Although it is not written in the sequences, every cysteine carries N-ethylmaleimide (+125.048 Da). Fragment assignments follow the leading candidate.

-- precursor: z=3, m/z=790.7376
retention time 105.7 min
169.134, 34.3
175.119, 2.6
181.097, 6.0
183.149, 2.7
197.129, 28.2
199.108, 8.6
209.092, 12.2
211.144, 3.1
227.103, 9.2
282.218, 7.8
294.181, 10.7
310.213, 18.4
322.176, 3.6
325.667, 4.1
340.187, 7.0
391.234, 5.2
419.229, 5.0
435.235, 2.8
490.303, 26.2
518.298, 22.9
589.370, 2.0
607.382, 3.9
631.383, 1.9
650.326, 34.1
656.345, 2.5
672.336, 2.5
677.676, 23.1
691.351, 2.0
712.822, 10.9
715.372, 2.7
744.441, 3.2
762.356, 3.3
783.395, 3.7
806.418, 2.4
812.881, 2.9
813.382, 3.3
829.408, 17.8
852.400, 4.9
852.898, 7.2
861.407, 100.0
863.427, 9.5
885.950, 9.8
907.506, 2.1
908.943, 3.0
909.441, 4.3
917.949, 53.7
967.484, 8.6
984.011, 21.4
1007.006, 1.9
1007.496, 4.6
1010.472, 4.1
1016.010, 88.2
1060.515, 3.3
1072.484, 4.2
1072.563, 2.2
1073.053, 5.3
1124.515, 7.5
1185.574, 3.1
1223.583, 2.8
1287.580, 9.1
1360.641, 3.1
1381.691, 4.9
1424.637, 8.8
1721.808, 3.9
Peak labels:
175.119,y1
650.326,y5
325.667,y5 2+
806.418,y7
1010.472,y9
1124.515,y10
1287.580,y11
1424.637,y12
712.822,y12 2+
762.356,y13 2+
812.881,y14 2+
1721.808,y15
861.407,y15 2+
917.949,y16 2+
967.484,y17 2+
1016.010,y18 2+
677.676,y18 3+
715.372,y19 3+
227.103,b2
340.187,b3
1060.515,y10-CH4SO
1223.583,y11-CH4SO
1360.641,y12-CH4SO
829.408,y15-CH4SO 2+
852.400,y15-H2O 2+
852.898,y15-NH3 2+
885.950,y16-CH4SO 2+
908.943,y16-H2O 2+
909.441,y16-NH3 2+
984.011,y18-CH4SO 2+
1007.006,y18-H2O 2+
1007.496,y18-NH3 2+
209.092,b2-H2O
322.176,b3-H2O
419.229,b4-H2O
518.298,b5-H2O
631.383,b6-H2O
199.108,a2
169.134,PV-CO internal
183.149,PI-CO internal
197.129,PV internal
211.144,PI internal
310.213,IPV internal
435.235,PTVH internal
607.382,PVLPTV internal
813.382,y14 2+ isotope
Candidates:
  EPIPVLPTVHYNM(ox)GGVPTNYR | near certain
Modified residues: oxidation on M13 | Formula: C107H164N28O31S | Calculated mass: 2369.1838 Da | Intensity explained: 86% | Bond coverage: 14 of 20 | Protein's organism: Drosophila melanogaster | Precursor neutral mass: 2369.191 Da | Stretches of unproven order: E1-P2, M13-G14, G15-V16, P17-Y20

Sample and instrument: The sample analysed here came from Drosophila melanogaster. The study asks how the E3 ubiquitin ligase Hakai contributes to the m6A mRNA methyltransferase complex in Drosophila S2R+ cells. Proteome analyses compared Hakai-depleted cells with lacZ dsRNA control cells using SILAC forward and reverse label swaps, and label-free proteomes were acquired for control knockdowns. Conditions of this sample: strain: S2R+; material: cells; silac mix: Hakai knockdown (heavy) vs lacZ control knockdown (light), forward. Digest: trypsin. The measurements used Q Exactive Plus as the mass spectrometer and HCD for fragmentation.